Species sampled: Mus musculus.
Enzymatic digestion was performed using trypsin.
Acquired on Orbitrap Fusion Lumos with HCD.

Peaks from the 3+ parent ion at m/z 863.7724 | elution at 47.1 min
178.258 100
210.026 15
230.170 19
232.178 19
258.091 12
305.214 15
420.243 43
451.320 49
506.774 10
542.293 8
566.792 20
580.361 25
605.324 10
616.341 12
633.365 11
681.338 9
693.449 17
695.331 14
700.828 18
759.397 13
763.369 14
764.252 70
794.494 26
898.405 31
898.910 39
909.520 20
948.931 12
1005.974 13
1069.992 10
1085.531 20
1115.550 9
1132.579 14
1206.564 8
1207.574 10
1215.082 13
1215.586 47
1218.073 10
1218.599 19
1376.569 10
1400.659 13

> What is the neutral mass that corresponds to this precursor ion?
It comes to 2588.295 Da, via (m/z − 1.00728) × 3.

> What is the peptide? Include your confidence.
[TMTpro]-DGRPLC[Carbamidomethyl]EPC[Carbamidomethyl]YQDTLEK[TMTpro]
Assignment confidence: 99%

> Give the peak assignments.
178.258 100 n/a
210.026 15 n/a
230.170 19 n/a
232.178 19 n/a
258.091 12 n/a
305.214 15 whole tag
420.243 43 b1
451.320 49 y1
506.774 10 n/a
542.293 8 n/a
566.792 20 b7++
580.361 25 y2
605.324 10 n/a
616.341 12 b3-NH3
633.365 11 b3
681.338 9 n/a
693.449 17 y3
695.331 14 b9++
700.828 18 n/a
759.397 13 n/a
763.369 14 n/a
764.252 70 n/a
794.494 26 y4
898.405 31 b12++
898.910 39 b12++ 13C
909.520 20 y5
948.931 12 b13++
1005.974 13 n/a
1069.992 10 b15++
1085.531 20 y15++
1115.550 9 b7-NH3
1132.579 14 b7
1206.564 8 n/a
1207.574 10 n/a
1215.082 13 n/a
1215.586 47 n/a
1218.073 10 n/a
1218.599 19 n/a
1376.569 10 n/a
1400.659 13 n/a

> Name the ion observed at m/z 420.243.
m/z 420.243 represents b1, namely the first residue (D), charge 1+.

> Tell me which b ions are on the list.
b1, b3, b7, b9, b12, b13 and b15.